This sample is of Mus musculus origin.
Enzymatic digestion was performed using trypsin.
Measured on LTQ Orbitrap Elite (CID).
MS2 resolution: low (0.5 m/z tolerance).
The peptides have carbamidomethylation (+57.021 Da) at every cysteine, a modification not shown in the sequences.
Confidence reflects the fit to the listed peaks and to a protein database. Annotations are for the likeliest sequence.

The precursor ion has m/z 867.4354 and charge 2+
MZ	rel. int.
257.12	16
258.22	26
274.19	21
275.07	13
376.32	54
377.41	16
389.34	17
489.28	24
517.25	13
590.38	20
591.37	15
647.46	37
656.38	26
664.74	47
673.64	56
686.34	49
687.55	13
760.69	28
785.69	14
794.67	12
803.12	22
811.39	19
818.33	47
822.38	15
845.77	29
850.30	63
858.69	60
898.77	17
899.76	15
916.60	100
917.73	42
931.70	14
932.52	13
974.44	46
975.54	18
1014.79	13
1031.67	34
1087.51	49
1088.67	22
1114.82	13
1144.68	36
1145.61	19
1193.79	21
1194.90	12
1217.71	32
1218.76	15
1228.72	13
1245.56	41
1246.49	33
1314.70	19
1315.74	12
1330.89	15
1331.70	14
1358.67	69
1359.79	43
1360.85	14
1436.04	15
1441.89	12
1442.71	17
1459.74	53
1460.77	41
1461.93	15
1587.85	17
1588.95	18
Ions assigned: y3 (376.32), y5 (590.38), y6 (647.46), y8 (916.60), y9 (1031.67), y10 (1217.71), y11(2+) (673.64), y12 (1460.77), y13(2+) (811.39), b2 (274.19), b3 (389.34), b4 (517.25), b6 (818.33), b7 (974.44), b8 (1087.51), b9 (1144.68), b10 (1245.56), b11 (1358.67), b12 (1459.74), b13 (1587.85), b13(2+) (794.67), y2-NH3 (258.22), b5-NH3 (686.34), b12-NH3 (1442.71), y2-H2O or b2-NH3 (257.12), y4 or a4 (489.28), precursor-H2O(2+) (858.69), y3 iso1 (377.41), y8 iso1 (917.73), b7 iso1 (975.54), b8 iso1 (1088.67), b9 iso1 (1145.61), y10 iso1 (1218.76), b10 iso1 (1246.49), b11 iso1 (1359.79), y12 iso1 (1461.93), b13 iso1 (1588.95)
Potential peptides:
1. ICDQWDRLGTLTQK 0.99
PTMs: only the fixed ones | Chemical formula: C74H120N22O24S | Monoisotopic mass: 1732.8567 Da | Matched intensity: 71% | Bonds covered: 13 of 13 | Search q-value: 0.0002 | Species: Mus musculus | Observed mass: 1732.856 Da | Order not fixed by the main ion series: none